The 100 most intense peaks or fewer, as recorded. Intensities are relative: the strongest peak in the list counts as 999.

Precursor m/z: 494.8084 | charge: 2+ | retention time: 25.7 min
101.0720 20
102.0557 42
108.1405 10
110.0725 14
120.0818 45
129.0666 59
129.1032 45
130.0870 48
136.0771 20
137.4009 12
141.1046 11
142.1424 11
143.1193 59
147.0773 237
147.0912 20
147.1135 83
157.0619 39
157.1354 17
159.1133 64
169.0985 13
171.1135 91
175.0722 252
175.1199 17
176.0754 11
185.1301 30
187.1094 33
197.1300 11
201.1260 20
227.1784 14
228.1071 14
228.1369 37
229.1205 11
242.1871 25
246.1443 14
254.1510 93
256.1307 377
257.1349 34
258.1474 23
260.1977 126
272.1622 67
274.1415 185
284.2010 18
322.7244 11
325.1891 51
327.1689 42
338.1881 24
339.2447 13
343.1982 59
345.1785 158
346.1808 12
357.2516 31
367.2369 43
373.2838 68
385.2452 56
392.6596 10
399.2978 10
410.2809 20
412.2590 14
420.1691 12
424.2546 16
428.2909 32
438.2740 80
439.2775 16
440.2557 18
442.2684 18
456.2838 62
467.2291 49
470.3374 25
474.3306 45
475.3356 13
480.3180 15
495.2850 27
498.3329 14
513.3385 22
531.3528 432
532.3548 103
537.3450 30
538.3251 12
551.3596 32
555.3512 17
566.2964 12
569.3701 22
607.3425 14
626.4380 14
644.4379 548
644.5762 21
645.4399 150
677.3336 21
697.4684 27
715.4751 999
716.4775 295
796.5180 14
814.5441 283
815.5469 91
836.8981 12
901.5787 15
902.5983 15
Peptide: SSVALGTILK
Reliability: firm
Modified residues: none; Elemental formula: C44H81N11O14; Monoisotopic mass: 987.5964 Da; Error: +5.9 ppm; Intensity explained: 82%; Cleavages seen: 9 of 9; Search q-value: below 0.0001; From protein: Radical SAM protein (C3Y92_18790, A0A4V0YRB0); Residues: 5-14; Precursor neutral mass: 987.602 Da
Fragment assignments:
129.1032: y1-H2O
130.0870: y1-NH3
143.1193: int VA-CO
147.0773: a2
147.1135: y1
157.0619: b2-H2O
157.1354: int AL-CO
159.1133: int SV-CO
169.0985: int SV-H2O
171.1135: int VA
175.0722: b2
176.0754: b2 M+1
185.1301: int AL
187.1094: int SV
227.1784: int IL
242.1871: y2-H2O
246.1443: a3
254.1510: int LGT-H2O
256.1307: b3-H2O
257.1349: b3-H2O M+1
258.1474: int SVA
260.1977: y2
272.1622: int LGT
274.1415: b3
284.2010: int VAL
322.7244: y6^2+
327.1689: b4-H2O
343.1982: int ALGT
345.1785: b4
346.1808: b4 M+1
373.2838: y3
385.2452: int LGTI
440.2557: b5-H2O
474.3306: y4
475.3356: y4 M+1
513.3385: y5-H2O
531.3528: y5
532.3548: y5 M+1
644.4379: y6
645.4399: y6 M+1
697.4684: y7-H2O
715.4751: y7
716.4775: y7 M+1
814.5441: y8
815.5469: y8 M+1
901.5787: y9

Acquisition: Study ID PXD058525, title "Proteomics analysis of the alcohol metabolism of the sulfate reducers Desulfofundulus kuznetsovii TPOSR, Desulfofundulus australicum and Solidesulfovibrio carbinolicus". Recorded for this sample: material: cells; genotype: wild type; treatment: electron donor: ethanol; dose: 20 mM; medium: sulfate basal medium with cobalt and vitamin B12; time: mid-exponential phase. Digestion: trypsin. Fragmentation was carried out by HCD, with Orbitrap Exploris 480 as the instrument.